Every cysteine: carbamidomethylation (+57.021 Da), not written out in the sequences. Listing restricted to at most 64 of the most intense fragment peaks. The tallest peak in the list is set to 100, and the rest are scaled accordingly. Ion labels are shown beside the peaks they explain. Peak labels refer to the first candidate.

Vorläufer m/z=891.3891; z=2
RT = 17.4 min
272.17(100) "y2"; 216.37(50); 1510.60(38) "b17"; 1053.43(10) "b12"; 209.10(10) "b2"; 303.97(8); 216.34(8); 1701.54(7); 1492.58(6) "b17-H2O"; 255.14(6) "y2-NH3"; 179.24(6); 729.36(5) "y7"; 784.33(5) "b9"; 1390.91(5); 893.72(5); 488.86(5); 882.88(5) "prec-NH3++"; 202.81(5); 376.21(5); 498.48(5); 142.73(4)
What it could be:
* HAEASSGSGPGDTGPSDPR, probability 60%

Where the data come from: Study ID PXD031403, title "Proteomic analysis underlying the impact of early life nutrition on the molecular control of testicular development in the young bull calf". The analysed material came from Bos taurus. Sample details: material: testes parenchyma. Proteins were cut into peptides with trypsin. Note that the data were acquired on Q Exactive with HCD fragmentation.